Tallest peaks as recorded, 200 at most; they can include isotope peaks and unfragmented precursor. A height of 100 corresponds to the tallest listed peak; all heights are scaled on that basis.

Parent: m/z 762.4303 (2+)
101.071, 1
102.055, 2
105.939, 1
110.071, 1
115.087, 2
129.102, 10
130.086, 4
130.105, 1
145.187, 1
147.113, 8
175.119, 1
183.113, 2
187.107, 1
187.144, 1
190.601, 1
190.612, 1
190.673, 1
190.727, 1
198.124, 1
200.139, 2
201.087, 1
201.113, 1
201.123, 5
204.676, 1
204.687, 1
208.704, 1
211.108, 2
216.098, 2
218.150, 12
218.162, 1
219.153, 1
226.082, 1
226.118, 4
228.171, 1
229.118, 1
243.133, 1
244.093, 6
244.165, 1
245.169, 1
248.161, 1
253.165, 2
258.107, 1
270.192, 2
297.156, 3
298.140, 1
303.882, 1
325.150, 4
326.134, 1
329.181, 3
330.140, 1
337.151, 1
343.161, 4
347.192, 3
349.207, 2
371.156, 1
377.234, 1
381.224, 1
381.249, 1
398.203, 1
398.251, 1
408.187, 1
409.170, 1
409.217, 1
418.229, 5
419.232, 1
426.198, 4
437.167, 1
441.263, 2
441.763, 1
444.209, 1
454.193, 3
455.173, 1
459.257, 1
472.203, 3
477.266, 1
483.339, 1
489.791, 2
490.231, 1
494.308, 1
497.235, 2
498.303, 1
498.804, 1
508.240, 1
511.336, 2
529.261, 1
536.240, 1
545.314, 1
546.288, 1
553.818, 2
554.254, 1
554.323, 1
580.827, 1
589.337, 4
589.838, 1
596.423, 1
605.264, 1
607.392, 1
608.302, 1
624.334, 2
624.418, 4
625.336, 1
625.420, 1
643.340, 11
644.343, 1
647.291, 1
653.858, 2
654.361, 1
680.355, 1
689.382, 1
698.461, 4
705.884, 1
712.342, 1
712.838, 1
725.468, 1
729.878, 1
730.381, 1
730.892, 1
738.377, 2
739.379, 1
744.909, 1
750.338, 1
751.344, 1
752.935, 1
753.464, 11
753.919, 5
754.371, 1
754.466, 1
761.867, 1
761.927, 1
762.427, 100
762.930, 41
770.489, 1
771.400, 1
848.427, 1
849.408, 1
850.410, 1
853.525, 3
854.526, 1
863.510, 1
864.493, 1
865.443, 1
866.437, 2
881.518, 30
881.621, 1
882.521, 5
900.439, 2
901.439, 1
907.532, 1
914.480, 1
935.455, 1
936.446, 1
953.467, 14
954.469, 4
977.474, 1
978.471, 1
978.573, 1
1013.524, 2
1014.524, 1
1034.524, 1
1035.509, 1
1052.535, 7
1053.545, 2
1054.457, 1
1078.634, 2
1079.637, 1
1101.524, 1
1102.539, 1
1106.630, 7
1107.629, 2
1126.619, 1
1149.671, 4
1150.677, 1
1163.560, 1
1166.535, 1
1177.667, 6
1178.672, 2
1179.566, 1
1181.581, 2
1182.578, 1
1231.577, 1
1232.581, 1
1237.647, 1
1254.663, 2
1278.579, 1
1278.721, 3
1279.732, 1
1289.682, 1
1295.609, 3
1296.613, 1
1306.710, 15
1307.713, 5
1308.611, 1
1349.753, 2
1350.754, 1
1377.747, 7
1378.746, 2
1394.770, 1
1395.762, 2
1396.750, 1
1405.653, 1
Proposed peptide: LRQLLEQPQAEAK - 99%
Modified residues: none | Molecular formula: C66H114N20O21 | Monoisotopic mass: 1522.8467 Da | Bond coverage: 12 of 12 | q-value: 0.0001 | Protein's organism: Homo sapiens | Stretches of unproven order: none
Fragment annotation: precursor^2 at 762.427, precursor^2 M+1 at 762.930, b7 at 881.518, b11 at 1306.710, y2 at 218.150, y6 at 643.340, b6 at 753.464, y1-H2O at 129.102, y1 at 147.113, b9 at 1106.630, b12 at 1377.747, b10 at 1177.667, b7 M+1 at 882.521, y2-NH3 at 201.123, y4 at 418.229, precursor-NH3^2 at 753.919, b11 M+1 at 1307.713, int PQAE at 426.198, b5 at 624.418, a10 at 1149.671, y1-NH3 at 130.086, int QP at 226.118, b10^2 at 589.337, a11 at 1278.721, y3-H2O at 329.181, a7 at 853.525, y3 at 347.192, int PQA at 297.156, b12 M+1 at 1378.746, b9^2 at 553.818, a12 at 1349.753, a9 at 1078.634, y8 at 900.439, b2-NH3 at 253.165, b4 at 511.336, b7^2 at 441.263, b2 at 270.192, b10 M+1 at 1178.672, y9 at 1013.524, int PQAEA at 497.235, b11^2 at 653.858, y2-H2O at 200.139, b8^2 at 489.791, Imm-E at 102.055, y11 at 1254.663, b9 M+1 at 1107.629, y6 M+1 at 644.343, y7 at 771.400, y7-NH3 at 754.371, b3-NH3 at 381.224, a10 M+1 at 1150.677, Imm-Q at 101.071, b10^2 M+1 at 589.838, y11-NH3 at 1237.647, a11 M+1 at 1279.732, b6 M+1 at 754.466, int AE at 201.087, a5 at 596.423, b4-NH3 at 494.308, int QP-CO at 198.124, b11-NH3 at 1289.682, b7-NH3 at 864.493, b3 at 398.251, b7-H2O at 863.510, a12 M+1 at 1350.754, a7 M+1 at 854.526, a6 at 725.468, b6^2 at 377.234, y5 at 546.288, b10-NH3^2 at 580.827, b11^2 M+1 at 654.361, b12^2 at 689.382, y4 M+1 at 419.232, y1-H2O M+1 at 130.105, b5 M+1 at 625.420, int EQ at 258.107, y9 M+1 at 1014.524, a4 at 483.339, y12^2 at 705.884, b8 at 978.573, b7^2 M+1 at 441.763, y5-NH3 at 529.261, y8 M+1 at 901.439, y2 M+1 at 219.153, a9 M+1 at 1079.637, b9^2 M+1 at 554.323, int LE at 243.133, b5-NH3 at 607.392
Further peaks fit a co-eluting peptide: EVNEVSQNFQTTK/2 at m/z 762.37, with b2 at 229.118, y2 at 248.161, b3 at 343.161, y3 at 349.207, b4 at 472.203, y4 at 477.266, y5 at 624.334, y6 at 738.377, y7 at 866.437, y8 at 953.467, y9 at 1052.535, y10 at 1181.581

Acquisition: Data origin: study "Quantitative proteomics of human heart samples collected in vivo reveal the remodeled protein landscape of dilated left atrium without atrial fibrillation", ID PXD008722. Sample origin: Homo sapiens. Experimental condition: material: right atrium biopsy; clinical group: mitral valve regurgitation; fraction: 6. enzyme=trypsin. Fragmentation by HCD; spectra measured on Q Exactive.